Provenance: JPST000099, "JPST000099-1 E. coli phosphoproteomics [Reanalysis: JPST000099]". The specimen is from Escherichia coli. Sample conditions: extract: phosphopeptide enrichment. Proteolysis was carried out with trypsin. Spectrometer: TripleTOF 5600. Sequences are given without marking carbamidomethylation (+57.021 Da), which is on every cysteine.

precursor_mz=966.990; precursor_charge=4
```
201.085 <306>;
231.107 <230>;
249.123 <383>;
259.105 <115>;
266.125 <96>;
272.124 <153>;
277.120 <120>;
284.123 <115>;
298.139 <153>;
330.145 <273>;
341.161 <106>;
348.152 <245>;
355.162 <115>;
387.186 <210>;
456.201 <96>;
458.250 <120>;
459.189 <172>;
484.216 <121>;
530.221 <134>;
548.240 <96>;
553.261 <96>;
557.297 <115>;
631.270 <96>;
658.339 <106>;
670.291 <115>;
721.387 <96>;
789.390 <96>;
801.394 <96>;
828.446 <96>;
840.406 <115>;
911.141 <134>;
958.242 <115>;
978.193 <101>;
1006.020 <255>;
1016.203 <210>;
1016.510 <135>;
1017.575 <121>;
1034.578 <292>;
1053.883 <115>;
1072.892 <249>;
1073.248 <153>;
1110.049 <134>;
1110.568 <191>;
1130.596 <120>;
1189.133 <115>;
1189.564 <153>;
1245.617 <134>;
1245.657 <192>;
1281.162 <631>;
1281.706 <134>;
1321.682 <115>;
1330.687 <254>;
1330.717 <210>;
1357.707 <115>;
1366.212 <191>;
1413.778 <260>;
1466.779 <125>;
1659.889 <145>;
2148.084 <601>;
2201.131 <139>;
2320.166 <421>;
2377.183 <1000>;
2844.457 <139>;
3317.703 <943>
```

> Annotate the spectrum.
1034.578 [y8], 1659.889 [y15], 1006.020 [y18++ +GMY], 2148.084 [y19 +H], 1110.049 [y20++ +A], 2320.166 [y21 +T], 2377.183 [y22 +G], 1245.617 [y23++ +I], 1281.162 [y24++ +A], 1330.687 [y25++ +V], 1366.212 [y26++ +A], 911.141 [y26+++], 2844.457 [y27 +L], 1016.203 [y29+++ +DS], 1053.883 [y30+++ +I], 1072.892 [y31+++ +G], 3317.703 [y32 +T], 277.120 [b2 +EF], 348.152 [b3 +A], 548.240 [b5 +EA], 1245.657 [y10-NH3], 2201.131 [y20-H2O], 1321.682 [y25-H2O++], 1357.707 [y26-NH3++], 259.105 [b2-H2O], 330.145 [b3-H2O], 459.189 [b4-H2O], 530.221 [b5-H2O], 631.270 [b6-H2O], 249.123 [a2], 266.125 [internal AHG], 272.124 [internal AEA], 387.186 [internal TGID]

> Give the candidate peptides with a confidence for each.
EFAEATGIDSLAVAIGTAHGMYASAPALDFSRLENIR (confidence 0.99)

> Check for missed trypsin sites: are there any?
Missed cleavages: 1; C-terminal to R32.

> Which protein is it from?
D-tagatose-1,6-bisphosphate aldolase subunit GatY (gatY, Q8X4R2), residues 162 to 198.

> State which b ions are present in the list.
b2, b3 and b5.